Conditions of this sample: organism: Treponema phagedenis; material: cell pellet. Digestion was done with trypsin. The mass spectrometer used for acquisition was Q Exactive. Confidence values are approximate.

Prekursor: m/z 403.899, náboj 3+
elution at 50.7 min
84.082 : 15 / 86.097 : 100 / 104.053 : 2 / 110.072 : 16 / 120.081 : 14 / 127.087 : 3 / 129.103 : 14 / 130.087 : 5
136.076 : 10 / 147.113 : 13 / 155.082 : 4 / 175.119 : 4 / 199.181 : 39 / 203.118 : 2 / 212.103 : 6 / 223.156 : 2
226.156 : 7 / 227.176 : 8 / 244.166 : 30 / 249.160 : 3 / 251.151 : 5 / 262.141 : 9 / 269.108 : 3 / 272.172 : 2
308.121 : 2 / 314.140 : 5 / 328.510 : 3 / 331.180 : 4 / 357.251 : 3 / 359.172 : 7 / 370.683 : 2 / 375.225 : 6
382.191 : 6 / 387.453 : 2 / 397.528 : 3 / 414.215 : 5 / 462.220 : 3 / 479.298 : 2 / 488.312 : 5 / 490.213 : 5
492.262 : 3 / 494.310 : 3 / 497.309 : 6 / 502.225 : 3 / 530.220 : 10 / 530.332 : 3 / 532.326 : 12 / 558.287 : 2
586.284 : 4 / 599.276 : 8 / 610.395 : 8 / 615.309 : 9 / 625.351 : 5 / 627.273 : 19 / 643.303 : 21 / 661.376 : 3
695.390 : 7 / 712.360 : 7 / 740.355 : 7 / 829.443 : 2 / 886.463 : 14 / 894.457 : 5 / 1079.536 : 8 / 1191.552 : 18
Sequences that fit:
- LLPGGFMHLPK, high, 99%
Mods: none | Elemental formula: C58H92N14O12S | Matched intensity: 62% | Cleavages seen: 8 of 10 | Neutral mass: 1208.675 Da | Order taken from the database: G5-F6
Matched peaks:
84.082 : 15 (immonium K-NH3) / 86.097 : 100 (immonium L/I) / 104.053 : 2 (immonium M) / 110.072 : 16 (immonium H) / 120.081 : 14 (immonium F) / 127.087 : 3 (internal PG-CO) / 129.103 : 14 (y1-H2O) / 130.087 : 5 (y1-NH3)
136.076 : 10 (?) / 147.113 : 13 (y1) / 155.082 : 4 (internal PG) / 175.119 : 4 (?) / 199.181 : 39 (a2) / 203.118 : 2 (?) / 212.103 : 6 (internal PGG) / 223.156 : 2 (internal HL-CO)
226.156 : 7 (?) / 227.176 : 8 (b2) / 244.166 : 30 (y2) / 249.160 : 3 (?) / 251.151 : 5 (internal HL) / 262.141 : 9 (?) / 269.108 : 3 (internal MH) / 272.172 : 2 (?)
308.121 : 2 (?) / 314.140 : 5 (?) / 328.510 : 3 (y9³⁺) / 331.180 : 4 (?) / 357.251 : 3 (y3) / 359.172 : 7 (internal PGGF) / 370.683 : 2 (?) / 375.225 : 6 (?)
382.191 : 6 (internal MHL) / 387.453 : 2 (?) / 397.528 : 3 (?) / 414.215 : 5 (?) / 462.220 : 3 (?) / 479.298 : 2 (?) / 488.312 : 5 (?) / 490.213 : 5 (internal PGGFM)
492.262 : 3 (y9²⁺) / 494.310 : 3 (y4) / 497.309 : 6 (?) / 502.225 : 3 (?) / 530.220 : 10 (?) / 530.332 : 3 (?) / 532.326 : 12 (?) / 558.287 : 2 (?)
586.284 : 4 (?) / 599.276 : 8 (?) / 610.395 : 8 (?) / 615.309 : 9 (?) / 625.351 : 5 (y5) / 627.273 : 19 (internal PGGFMH) / 643.303 : 21 (?) / 661.376 : 3 (?)
695.390 : 7 (?) / 712.360 : 7 (?) / 740.355 : 7 (?) / 829.443 : 2 (y7) / 886.463 : 14 (y8) / 894.457 : 5 (?) / 1079.536 : 8 (?) / 1191.552 : 18 (?)
Likely interfering peptide: KPAISILLIDK/3 at m/z 404.26, with b2 226.156, y2 262.141, y3 375.225, y4 488.312, b5 497.309, b6 610.395